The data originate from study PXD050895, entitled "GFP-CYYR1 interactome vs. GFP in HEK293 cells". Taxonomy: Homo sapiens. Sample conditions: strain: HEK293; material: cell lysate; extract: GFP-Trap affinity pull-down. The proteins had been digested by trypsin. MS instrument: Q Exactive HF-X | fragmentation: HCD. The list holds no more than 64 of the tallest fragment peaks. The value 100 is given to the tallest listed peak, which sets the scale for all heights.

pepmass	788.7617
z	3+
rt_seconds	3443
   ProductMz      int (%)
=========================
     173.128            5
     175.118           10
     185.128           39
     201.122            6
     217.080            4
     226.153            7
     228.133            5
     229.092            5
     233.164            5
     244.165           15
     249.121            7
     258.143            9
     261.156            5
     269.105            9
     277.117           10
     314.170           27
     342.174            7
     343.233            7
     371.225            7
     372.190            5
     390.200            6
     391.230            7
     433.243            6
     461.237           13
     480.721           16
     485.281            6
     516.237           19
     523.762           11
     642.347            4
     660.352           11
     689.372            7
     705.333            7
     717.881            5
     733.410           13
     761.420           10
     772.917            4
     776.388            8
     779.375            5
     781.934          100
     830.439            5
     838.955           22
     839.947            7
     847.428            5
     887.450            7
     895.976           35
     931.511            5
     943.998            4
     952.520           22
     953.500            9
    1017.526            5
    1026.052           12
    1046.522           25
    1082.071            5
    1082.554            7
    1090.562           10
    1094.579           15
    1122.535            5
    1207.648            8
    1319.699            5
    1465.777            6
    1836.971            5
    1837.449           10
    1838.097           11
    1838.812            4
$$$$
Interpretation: AIEFLNNPPEEAPRKPGIFPK
Match probability: 90%
Calculated mass: 2363.2638 Da
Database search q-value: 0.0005
Species: Homo sapiens
Neutral mass: 2363.263 Da
Stretches of unproven order: A1-I2, P9-I18, P20-K21
Peak assignments: 185.128 [b2]; 226.153 [y2-H2O]; 228.133 [int(LN)]; 229.092 [int(NN)]; 233.164 [int(FL-CO)]; 244.165 [y2]; 249.121 [int(EF-CO)]; 261.156 [int(FL)]; 277.117 [int(EF)]; 314.170 [b3]; 342.174 [int(LNN)]; 372.190 [int(IEF-H2O)]; 390.200 [int(IEF)]; 391.230 [y3]; 433.243 [a4]; 461.237 [b4]; 733.410 [y13^2]; 781.934 [y14^2]; 830.439 [y15-NH3^2]; 838.955 [y15^2]; 895.976 [y16^2]; 943.998 [y17-NH3^2]; 952.520 [y17^2]; 1026.052 [y18^2]; 1090.562 [y19^2]
Probable second peptide in the scan: ISGLIYEETRGVLK, charge 2, m/z 789.45; its peaks: 201.122 [b2]; 258.143 [b3]; 371.225 [b4]; 931.511 [y8]; 1094.579 [y9]